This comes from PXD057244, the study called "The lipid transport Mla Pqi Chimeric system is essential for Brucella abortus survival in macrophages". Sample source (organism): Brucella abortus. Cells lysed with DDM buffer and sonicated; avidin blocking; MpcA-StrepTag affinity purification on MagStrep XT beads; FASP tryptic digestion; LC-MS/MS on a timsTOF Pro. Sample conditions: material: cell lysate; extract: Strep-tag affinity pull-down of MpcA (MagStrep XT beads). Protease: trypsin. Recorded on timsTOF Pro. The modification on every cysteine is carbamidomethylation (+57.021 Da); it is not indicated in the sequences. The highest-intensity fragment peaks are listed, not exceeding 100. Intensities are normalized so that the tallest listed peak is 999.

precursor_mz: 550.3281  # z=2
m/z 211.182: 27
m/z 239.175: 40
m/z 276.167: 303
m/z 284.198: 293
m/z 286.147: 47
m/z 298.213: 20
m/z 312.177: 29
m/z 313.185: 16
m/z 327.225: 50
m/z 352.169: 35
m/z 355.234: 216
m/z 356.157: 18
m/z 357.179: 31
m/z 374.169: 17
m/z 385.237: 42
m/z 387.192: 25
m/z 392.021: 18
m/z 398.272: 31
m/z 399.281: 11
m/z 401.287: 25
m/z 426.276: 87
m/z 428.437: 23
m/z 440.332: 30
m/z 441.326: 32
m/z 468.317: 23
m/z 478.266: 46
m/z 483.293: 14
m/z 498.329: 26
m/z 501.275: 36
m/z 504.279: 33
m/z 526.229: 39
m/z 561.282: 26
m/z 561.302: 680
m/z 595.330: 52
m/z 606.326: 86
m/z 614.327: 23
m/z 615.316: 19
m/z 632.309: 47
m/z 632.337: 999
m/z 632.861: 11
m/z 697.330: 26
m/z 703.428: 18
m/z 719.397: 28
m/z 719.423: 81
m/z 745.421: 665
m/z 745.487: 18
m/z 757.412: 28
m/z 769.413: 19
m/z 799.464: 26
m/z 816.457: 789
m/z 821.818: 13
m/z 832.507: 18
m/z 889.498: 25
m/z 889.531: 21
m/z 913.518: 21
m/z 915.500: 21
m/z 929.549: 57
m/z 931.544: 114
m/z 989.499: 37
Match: GIIALAGIDTR [99%]
Mods: none
Theoretical neutral mass: 1098.6397 Da
Precursor error: +1.8 ppm
Bond coverage: 7 of 10
Order not shown by the fragments: G1-I2, I8-D9, T10-R11
Explained peaks:
* 276.167 = y2
* 284.198 = b3
* 298.213 = internal IIA
* 313.185 = internal ALAG
* 355.234 = b4
* 357.179 = internal AGID
* 374.169 = y3-NH3
* 468.317 = b5
* 504.279 = y4
* 561.302 = y5
* 614.327 = y6-H2O
* 615.316 = y6-NH3
* 632.337 = y6
* 745.421 = y7
* 816.457 = y8
* 929.549 = y9